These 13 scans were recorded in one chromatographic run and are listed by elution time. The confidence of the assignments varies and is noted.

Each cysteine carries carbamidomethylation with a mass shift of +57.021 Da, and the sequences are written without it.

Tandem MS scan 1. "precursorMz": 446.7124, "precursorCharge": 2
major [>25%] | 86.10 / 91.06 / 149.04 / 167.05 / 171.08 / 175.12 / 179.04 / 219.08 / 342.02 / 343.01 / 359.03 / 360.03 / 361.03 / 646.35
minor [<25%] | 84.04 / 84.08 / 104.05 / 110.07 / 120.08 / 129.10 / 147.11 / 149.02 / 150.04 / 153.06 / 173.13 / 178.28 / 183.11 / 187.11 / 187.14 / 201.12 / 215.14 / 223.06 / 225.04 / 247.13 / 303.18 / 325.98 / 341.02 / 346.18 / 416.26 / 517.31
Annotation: 86.10 [imm. L/I] | 219.08 [a2] | 175.12 [y1] | 646.35 [y5] | 517.31 [y4] | 84.04 [imm. E-18] | 104.05 [imm. M] | 303.18 [y2] | 416.26 [y3]
Candidate: DMETLQR
Certainty: 85%
Could also be: none close
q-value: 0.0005
Protein match: Threonine--tRNA ligase 1, cytoplasmic (TARS1, P26639)
Residues: 290-296
Precursor neutral mass: 891.410 Da
Order not fixed by the main ion series: D1-M2

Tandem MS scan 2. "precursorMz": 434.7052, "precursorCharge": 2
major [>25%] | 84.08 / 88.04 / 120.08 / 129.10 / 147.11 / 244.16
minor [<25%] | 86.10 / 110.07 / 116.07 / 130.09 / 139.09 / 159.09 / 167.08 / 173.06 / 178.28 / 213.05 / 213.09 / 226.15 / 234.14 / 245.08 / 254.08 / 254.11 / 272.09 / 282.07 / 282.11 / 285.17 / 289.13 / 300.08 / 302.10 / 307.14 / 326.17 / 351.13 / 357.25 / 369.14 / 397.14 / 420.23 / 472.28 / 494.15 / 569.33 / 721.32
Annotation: 244.16 [y2] | 84.08 [imm. K-17] | 129.10 [y1-18] | 147.11 [y1] | 88.04 [imm. D] | 213.09 [PD internal] | 130.09 [y1-17] | 86.10 [imm. L/I] | 226.15 [y2-18] | 357.25 [y3] | 494.15 [b5-18] | 472.28 [y4] | 569.33 [y5] | 213.05 [b2] | 397.14 [b4] | 326.17 [PDL internal] | 282.07 [b3-18] | 369.14 [a4] | 285.17 [y5^2] | 300.08 [b3] | 272.09 [a3]
Candidate: D[-18.0106]DSPDLPK
Certainty: 45%
Could also be: DD[-18.0106]SPDLPK (prob. 45%)
Protein match: Albumin (ALB, P02769)
Residues: 131-138
Precursor neutral mass: 867.396 Da

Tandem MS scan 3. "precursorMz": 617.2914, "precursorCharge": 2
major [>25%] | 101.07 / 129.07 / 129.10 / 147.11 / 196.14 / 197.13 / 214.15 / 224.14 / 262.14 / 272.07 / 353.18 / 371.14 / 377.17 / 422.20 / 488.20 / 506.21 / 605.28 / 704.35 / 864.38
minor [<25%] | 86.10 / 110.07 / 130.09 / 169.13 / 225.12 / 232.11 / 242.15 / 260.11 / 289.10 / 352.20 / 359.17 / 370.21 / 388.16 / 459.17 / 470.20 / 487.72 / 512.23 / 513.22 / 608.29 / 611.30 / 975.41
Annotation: 262.14 [y2] | 214.15 [a2] | 605.28 [y5] | 506.21 [y4] | 377.17 [y3] | 353.18 [b3-17] | 488.20 [y4-18] | 864.38 [y7] | 147.11 [y1] | 101.07 [a1] | 129.10 [y1-18] | 704.35 [y6] | 224.14 [b2-18] | 975.41 [y8-17] | 611.30 [b5-18] | 608.29 [precursor-18^2] | 130.09 [y1-17] | 242.15 [b2] | 260.11 [CV internal] | 232.11 [CV-28 internal] | 225.12 [b2-17] | 512.23 [b4-18] | 513.22 [b4-17] | 289.10 [QC internal] | 370.21 [b3] | 388.16 [QCV internal] | 86.10 [imm. L/I] | 487.72 [y8-18^2] | 352.20 [b3-18] | 459.17 [VEDD internal]
Candidate: QIQCVVEDDK
Certainty: 99%
Could also be: none close
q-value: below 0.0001
Precursor neutral mass: 1232.568 Da
Order not fixed by the main ion series: Q1-I2

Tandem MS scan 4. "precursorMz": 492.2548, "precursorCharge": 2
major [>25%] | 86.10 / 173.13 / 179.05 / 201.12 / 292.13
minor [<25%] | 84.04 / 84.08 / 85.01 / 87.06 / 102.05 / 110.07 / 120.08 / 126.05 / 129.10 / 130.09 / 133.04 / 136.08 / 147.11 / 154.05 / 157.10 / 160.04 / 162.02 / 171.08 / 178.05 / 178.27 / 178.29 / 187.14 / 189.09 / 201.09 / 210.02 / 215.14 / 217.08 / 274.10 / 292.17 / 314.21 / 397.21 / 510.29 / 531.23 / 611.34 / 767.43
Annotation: 86.10 [imm. L/I] | 189.09 [a2] | 84.08 [imm. K-17] | 129.10 [y1-18] | 84.04 [imm. E-18] | 397.21 [y3] | 217.08 [b2] | 136.08 [imm. Y] | 147.11 [y1] | 314.21 [VTI internal] | 102.05 [imm. E] | 611.34 [y5] | 130.09 [y1-17] | 510.29 [y4] | 767.43 [y7] | 274.10 [b3]
Candidate: SEGVTISYK
Certainty: 90%
Could also be: none close
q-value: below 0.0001
Protein match: Integrin beta-1 (ITGB1, P05556)
Residues: 390-398
Precursor neutral mass: 982.495 Da
Order not fixed by the main ion series: S1-E2, S7-Y8

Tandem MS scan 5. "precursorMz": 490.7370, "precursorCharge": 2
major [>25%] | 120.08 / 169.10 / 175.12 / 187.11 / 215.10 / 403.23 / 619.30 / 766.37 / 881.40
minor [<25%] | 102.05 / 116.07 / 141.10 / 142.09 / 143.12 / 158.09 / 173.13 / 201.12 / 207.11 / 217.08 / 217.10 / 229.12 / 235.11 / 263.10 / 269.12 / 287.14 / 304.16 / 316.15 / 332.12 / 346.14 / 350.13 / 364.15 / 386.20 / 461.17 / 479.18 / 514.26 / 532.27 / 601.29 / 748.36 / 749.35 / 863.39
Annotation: 120.08 [imm. F] | 619.30 [y5] | 766.37 [y6] | 175.12 [y1] | 187.11 [a2] | 215.10 [b2] | 881.40 [y7] | 403.23 [y3] | 532.27 [y4] | 235.11 [FS internal] | 287.14 [y2-17] | 207.11 [FS-28 internal] | 304.16 [y2] | 346.14 [FSE-18 internal] | 386.20 [y3-17] | 217.08 [SE internal] | 364.15 [FSE internal] | 229.12 [EV internal] | 158.09 [y1-17] | 514.26 [y4-18] | 201.12 [EV-28 internal] | 748.36 [y6-18] | 863.39 [y7-18] | 263.10 [DF internal] | 332.12 [DFS-18 internal] | 316.15 [SEV internal] | 601.29 [y5-18] | 102.05 [imm. E] | 479.18 [DFSE internal] | 350.13 [DFS internal]
Candidate: VDFSEVER
Certainty: 99%
Could also be: none close
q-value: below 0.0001
Protein match: Plasminogen activator inhibitor 1 (SERPINE1, P05121)
Residues: 147-154
Precursor neutral mass: 979.459 Da
Order not fixed by the main ion series: none

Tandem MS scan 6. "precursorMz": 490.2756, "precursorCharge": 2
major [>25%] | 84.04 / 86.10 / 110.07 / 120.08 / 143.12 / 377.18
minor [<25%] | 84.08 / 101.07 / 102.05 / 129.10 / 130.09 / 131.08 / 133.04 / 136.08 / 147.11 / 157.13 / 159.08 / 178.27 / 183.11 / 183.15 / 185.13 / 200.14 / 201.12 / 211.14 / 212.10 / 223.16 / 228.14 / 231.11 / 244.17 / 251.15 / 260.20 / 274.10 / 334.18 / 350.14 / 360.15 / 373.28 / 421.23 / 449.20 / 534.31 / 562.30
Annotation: 86.10 [imm. L/I] | 84.08 [imm. K-17] | 131.08 [a2] | 147.11 [y1] | 129.10 [y1-18] | 159.08 [b2] | 136.08 [imm. Y] | 260.20 [y2] | 350.14 [DAY internal] | 274.10 [b3] | 130.09 [y1-17] | 373.28 [y3] | 449.20 [DAYV internal] | 334.18 [AYV internal]
Candidate: TGDAYVILK
Certainty: 98%
Could also be: none close
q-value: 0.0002
Precursor neutral mass: 978.537 Da
Order not fixed by the main ion series: T1-G2, A4-V6

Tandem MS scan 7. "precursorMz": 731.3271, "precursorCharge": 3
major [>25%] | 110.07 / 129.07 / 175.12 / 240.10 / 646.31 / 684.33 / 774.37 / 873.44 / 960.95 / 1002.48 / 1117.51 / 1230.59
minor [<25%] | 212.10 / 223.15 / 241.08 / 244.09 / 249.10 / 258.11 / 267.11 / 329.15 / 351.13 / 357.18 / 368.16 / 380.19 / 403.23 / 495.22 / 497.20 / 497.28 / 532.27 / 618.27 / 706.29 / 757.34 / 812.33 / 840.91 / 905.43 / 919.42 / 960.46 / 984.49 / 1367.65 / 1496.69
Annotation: none made
Candidate: unidentified
Precursor neutral mass: 2190.959 Da

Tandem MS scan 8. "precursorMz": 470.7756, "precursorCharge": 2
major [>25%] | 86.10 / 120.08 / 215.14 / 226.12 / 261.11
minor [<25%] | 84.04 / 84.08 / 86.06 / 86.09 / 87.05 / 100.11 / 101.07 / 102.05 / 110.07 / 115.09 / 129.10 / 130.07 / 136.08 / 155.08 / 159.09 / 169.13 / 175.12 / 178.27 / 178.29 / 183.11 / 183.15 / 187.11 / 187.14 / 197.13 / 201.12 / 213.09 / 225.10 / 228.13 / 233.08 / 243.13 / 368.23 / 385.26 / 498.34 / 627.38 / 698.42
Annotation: 86.10 [imm. L/I] | 215.14 [a2] | 84.04 [imm. E-18] | 175.12 [y1] | 385.26 [y3] | 102.05 [a1] | 498.34 [y4] | 627.38 [y5] | 698.42 [y6] | 368.23 [y3-17] | 243.13 [b2]
Candidate: ELAELPLR
Certainty: 99%
Could also be: none close
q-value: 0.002
Protein match: Vacuolar protein sorting-associated protein 35 (VPS35, Q96QK1)
Residues: 575-582
Precursor neutral mass: 939.537 Da
Order not fixed by the main ion series: E1-L2, P6-L7

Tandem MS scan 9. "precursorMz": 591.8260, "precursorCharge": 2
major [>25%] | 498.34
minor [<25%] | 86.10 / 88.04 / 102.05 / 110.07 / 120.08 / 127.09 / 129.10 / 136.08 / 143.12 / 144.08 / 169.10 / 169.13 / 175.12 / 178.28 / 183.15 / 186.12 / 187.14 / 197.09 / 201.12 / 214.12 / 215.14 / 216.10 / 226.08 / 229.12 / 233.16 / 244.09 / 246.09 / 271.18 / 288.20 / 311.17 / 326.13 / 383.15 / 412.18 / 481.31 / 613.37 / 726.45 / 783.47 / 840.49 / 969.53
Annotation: 498.34 [y4] | 840.49 [y8] | 214.12 [b2] | 86.10 [imm. L/I] | 613.37 [y5] | 175.12 [y1] | 197.09 [b2-17] | 783.47 [y7] | 969.53 [y9] | 244.09 [NE internal] | 216.10 [NE-28 internal] | 481.31 [y4-17] | 226.08 [NE-18 internal] | 186.12 [a2] | 726.45 [y6] | 326.13 [b3-17] | 102.05 [imm. E] | 288.20 [y2] | 229.12 [ID internal] | 201.12 [ID-28 internal] | 271.18 [y2-17] | 88.04 [imm. D] | 383.15 [b4-17]
Candidate: VNEGGIDPLLR
Certainty: 99%
Could also be: none close
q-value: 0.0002
Protein match: Peroxidasin homolog (PXDN, Q92626)
Residues: 1109-1119
Precursor neutral mass: 1181.637 Da
Order not fixed by the main ion series: V1-N2, P8-L9

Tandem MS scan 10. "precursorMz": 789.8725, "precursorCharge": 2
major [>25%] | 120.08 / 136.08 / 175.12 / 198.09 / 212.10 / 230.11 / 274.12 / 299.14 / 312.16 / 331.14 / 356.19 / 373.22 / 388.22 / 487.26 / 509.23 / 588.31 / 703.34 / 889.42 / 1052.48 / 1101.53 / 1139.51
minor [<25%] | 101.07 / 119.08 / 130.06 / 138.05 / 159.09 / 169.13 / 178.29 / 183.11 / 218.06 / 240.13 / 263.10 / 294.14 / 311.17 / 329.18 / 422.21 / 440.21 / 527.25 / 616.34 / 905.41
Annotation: 1101.53 [y10] | 373.22 [y3] | 331.14 [b3] | 120.08 [imm. F] | 356.19 [y3-17] | 175.12 [y1] | 274.12 [b2] | 905.41 [y8] | 616.34 [y6]
Candidate: LCGFPVCEVGSTPR
Certainty: 98%
Could also be: none close
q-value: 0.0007
Protein match: Cysteine-rich motor neuron 1 protein (CRIM1, Q9NZV1)
Residues: 297-310
Precursor neutral mass: 1577.730 Da
Order not fixed by the main ion series: L1-C2, P5-V6, C7-E8, V9-S11, T12-P13

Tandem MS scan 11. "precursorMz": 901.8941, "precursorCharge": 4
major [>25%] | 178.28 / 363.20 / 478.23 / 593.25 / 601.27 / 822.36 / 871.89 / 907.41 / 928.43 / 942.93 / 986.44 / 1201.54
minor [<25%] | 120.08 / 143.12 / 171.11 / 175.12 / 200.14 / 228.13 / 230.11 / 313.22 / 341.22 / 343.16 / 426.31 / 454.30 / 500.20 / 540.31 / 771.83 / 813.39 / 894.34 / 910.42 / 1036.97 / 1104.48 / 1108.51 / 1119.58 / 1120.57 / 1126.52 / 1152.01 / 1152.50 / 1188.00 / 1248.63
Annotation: none made
Candidate: unidentified
Precursor neutral mass: 3603.547 Da

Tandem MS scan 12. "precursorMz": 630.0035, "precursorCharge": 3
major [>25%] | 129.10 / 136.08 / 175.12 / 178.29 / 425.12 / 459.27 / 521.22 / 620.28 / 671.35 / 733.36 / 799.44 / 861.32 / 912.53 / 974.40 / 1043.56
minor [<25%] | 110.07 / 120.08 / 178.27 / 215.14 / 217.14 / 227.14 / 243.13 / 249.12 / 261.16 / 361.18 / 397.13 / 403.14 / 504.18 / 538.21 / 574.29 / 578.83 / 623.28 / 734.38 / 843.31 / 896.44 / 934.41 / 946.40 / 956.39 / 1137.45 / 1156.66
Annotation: 1043.56 [y9] | 175.12 [y1] | 243.13 [b2] | 120.08 [imm. F] | 215.14 [a2] | 578.83 [y10^2] | 1156.66 [y10]
Candidate: IENEVFLSLPCILNAR
Certainty: 50%
Could also be: none close
Precursor neutral mass: 1886.989 Da

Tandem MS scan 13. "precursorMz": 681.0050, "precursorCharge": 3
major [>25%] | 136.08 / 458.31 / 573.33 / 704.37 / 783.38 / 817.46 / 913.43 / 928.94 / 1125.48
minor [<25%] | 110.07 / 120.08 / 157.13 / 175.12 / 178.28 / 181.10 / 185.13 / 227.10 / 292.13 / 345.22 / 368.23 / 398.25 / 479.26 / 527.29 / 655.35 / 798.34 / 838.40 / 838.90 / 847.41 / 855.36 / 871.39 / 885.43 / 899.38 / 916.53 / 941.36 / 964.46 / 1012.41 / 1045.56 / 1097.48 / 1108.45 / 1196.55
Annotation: 458.31 [y4] | 704.37 [y6] | 136.08 [imm. Y] | 817.46 [y7] | 573.33 [y5] | 783.38 [y14^2] | 1125.48 [b10] | 928.94 [y16^2] | 798.34 [b7] | 157.13 [a2] | 175.12 [y1] | 916.53 [y8] | 964.46 [y17^2] | 345.22 [y3] | 899.38 [b8] | 185.13 [b2] | 1097.48 [a10] | 227.10 [PE internal] | 847.41 [y15^2] | 838.90 [y15-17^2] | 292.13 [YQ internal] | 871.39 [a8] | 1108.45 [b10-17] | 838.40 [y15-18^2]
Candidate: LAYQGQDTPEVLMDIGLR and a sodium ion in place of a proton (+21.982 Da), position not fixed by the fragments
Certainty: 90%
Could also be: none close
Protein match: Tyrosine-protein kinase receptor UFO (AXL, P30530)
Residues: 369-386
Precursor neutral mass: 2039.993 Da

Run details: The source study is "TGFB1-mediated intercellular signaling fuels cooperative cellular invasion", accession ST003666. The sample analysed here came from Homo sapiens. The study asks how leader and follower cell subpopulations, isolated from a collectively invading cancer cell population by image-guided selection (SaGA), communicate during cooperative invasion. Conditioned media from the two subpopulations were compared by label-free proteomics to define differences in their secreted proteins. Experimental condition: material: conditioned medium; strain: follower subpopulation. Enzyme used for proteolysis: trypsin. Fragmentation: HCD; instrument: Thermo Orbitrap Fusion Lumos Tribrid.